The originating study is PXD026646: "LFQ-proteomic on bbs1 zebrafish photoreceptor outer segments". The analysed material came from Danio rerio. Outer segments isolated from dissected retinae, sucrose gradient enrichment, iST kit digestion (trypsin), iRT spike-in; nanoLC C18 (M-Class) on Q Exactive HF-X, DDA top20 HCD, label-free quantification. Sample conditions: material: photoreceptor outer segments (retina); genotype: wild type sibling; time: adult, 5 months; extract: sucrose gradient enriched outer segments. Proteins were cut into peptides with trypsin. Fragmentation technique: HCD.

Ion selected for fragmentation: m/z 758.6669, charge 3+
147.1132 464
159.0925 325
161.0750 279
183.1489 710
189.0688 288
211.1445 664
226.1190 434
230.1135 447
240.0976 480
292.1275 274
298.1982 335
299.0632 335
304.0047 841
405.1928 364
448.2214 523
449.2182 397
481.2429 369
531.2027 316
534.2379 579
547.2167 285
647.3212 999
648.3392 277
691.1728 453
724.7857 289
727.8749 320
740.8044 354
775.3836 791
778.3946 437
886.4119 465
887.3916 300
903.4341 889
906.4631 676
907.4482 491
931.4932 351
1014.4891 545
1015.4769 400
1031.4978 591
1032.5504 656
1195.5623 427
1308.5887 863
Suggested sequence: GMTQEEFEQYQQQLEEEK
ID confidence: 0.99
PTMs: none
Molecular formula: C96H144N24O38S
Calculated mass: 2272.9794 Da
Error: -0.2 ppm
Protein match: Complexin-3b (cplx3b, D2K290)
Residues: 36-53
Peak labels: y5 (647.3212), y7 (903.4341), y6 (775.3836), y8 (1031.4978), y4 (534.2379), y8-NH3 (1014.4891), y7-NH3 (886.4119), y1 (147.1132), y3 (405.1928), b2 (189.0688), b5 (547.2167), a2 (161.0750)